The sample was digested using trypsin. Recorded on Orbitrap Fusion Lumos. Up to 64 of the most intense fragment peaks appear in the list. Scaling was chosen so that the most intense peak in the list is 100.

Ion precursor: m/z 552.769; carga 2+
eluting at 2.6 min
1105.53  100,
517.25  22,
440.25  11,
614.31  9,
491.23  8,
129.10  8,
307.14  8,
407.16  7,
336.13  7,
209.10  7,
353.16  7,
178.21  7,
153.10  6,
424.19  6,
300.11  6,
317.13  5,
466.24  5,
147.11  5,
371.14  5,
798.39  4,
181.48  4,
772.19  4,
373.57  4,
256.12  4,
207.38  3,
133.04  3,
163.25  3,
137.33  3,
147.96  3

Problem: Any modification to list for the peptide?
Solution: Yes. To be listed: carbamidomethylation on C1 and carbamidomethylation on C8.

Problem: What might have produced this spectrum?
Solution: C(+57.02)RPVTPSC(+57.02)K (confidence 98%)

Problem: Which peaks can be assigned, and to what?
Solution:
| m/z | ion |
|---|---|
| 614.31 | b5+ |
| 491.23 | y4+ |
| 129.10 | y1-H2O+ |
| 307.14 | y2+ |
| 300.11 | b2-NH3+ |
| 317.13 | b2+ |
| 147.11 | y1+ |
| 798.39 | b7+ |
| 133.04 | a1+ |

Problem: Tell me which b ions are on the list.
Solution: b2, b5 and b7.